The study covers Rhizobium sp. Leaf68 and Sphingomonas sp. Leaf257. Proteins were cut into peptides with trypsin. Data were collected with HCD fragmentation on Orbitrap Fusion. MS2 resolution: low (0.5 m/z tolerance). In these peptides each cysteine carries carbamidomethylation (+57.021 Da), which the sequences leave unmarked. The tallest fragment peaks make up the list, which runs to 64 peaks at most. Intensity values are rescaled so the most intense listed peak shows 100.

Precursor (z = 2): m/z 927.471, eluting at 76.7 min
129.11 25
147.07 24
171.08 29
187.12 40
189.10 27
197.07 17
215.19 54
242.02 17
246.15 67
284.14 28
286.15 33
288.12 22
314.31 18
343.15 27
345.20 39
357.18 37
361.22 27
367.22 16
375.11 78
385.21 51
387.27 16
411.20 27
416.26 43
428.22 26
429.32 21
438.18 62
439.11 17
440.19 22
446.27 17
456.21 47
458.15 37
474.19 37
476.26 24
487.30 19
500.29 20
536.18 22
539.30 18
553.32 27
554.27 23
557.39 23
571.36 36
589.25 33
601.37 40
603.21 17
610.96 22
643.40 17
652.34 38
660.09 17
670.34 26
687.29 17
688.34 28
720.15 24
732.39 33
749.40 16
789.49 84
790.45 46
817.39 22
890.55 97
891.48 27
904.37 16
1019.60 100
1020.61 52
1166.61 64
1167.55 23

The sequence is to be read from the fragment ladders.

The neutral mass is 1852.927 Da for the 2+ precursor at m/z 927.471.

The y series goes from the C-terminus, and its starting value is water plus a proton (19.018):
y1 147.07: +128.05 = K/Q
y2 246.15: +99.08 = V
y3 345.20: +99.05 = V
y4 416.26: +71.06 = A
y5 487.30: +71.04 = A
y6 601.37: +114.07 = N
y7 732.39: +131.02 = M
y8 789.49: +57.10 = G
y9 890.55: +101.06 = T
y10 1019.60: +129.05 = E
y11 1166.61: +147.01 = F
Interval from the last y ion to the full peptide (MH+): 687.32 = an unresolved gap

In the b series, reading runs from the N-terminus and begins at a proton (1.007):
b2 215.19: +214.18 = a mass that would fit D + V, or L/I + T
b(n) 474.19: +259.00 = a mass that would fit C(+57.02) + V, or K/Q + M
b(n) 589.25: +115.06 = D
b(n) 688.34: +99.09 = V

So far the sequence reads {214.18}{259.00}DVFETGMNAAVV(K/Q), with masses in place of the unread parts.

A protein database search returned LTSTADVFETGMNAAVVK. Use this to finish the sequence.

214.18 = LT (calculated 214.132)
259.00 = STA (calculated 259.117)
Calculated mass 1852.924 Da; observed 1852.927 Da.

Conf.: 99%
Fragment ions: 147.07 [y1], 246.15 [y2], 345.20 [y3], 416.26 [y4], 487.30 [y5], 601.37 [y6], 732.39 [y7], 789.49 [y8], 890.55 [y9], 1019.60 [y10], 1166.61 [y11], 215.19 [b2], 474.19 [b5], 589.25 [b6], 688.34 [b7], 129.11 [y1-H2O], 197.07 [b2-H2O], 284.14 [b3-H2O], 385.21 [b4-H2O], 456.21 [b5-H2O], 571.36 [b6-H2O], 670.34 [b7-H2O], 817.39 [b8-H2O], 187.12 [a2], 446.27 [a5], 790.45 [y8 isotope], 891.48 [y9 isotope], 1020.61 [y10 isotope], 1167.55 [y11 isotope]